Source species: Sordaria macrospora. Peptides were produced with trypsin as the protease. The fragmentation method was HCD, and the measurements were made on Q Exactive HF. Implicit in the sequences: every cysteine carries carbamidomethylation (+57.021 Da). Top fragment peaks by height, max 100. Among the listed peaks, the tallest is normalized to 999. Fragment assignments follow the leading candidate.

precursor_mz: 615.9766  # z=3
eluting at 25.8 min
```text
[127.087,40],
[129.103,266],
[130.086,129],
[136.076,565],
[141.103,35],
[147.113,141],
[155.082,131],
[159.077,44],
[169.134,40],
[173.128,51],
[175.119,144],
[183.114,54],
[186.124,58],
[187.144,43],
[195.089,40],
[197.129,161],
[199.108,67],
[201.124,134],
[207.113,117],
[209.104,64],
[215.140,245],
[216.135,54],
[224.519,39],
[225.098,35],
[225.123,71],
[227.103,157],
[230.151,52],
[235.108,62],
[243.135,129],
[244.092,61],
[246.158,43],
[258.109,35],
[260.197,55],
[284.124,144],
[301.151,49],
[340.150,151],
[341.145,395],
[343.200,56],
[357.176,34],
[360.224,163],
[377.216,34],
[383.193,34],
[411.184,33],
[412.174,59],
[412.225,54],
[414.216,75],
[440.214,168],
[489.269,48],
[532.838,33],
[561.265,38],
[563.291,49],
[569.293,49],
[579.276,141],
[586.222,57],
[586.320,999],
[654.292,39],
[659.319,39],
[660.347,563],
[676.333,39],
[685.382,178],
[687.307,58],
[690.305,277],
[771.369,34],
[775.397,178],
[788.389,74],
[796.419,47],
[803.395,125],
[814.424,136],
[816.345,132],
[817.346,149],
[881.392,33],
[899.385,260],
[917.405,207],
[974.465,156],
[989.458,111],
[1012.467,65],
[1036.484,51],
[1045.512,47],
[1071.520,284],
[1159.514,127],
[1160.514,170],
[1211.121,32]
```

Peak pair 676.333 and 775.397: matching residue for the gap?
The peaks are 99.064 apart, matching valine (V) with residue mass 99.068.

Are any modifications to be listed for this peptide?
None to report.

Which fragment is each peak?
175.119 y1+ +R | 377.216 y3+ +TT | 563.291 y4+ +W | 660.347 y5+ +P | 974.465 y8+ +GEQ | 1071.520 y9+ +P | 235.108 b2+ +YA | 579.276 b5+ +TKD | 676.333 b6+ +P | 775.397 b7+ +V | 771.369 y6-NH3+ | 561.265 b5-H2O+ | 207.113 a2+ | 284.124 internal PGE | 383.193 internal VPGE | 136.076 Y immonium

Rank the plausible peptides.
YATKDPVPGEQPWTTR
Est. probability: 0.99
Other contenders: none

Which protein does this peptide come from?
Endonuclease/exonuclease/phosphatase domain-containing protein (SMACR_02546, A0A8S8ZST3), residues 25 to 40.

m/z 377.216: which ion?
m/z 377.216 is assigned as y3+, that is, the last 3 residues (TTR), charge 1+.

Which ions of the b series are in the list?
b2, b5, b6 and b7.

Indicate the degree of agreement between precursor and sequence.
Error +1.2 ppm vs. calculated m/z 615.9758.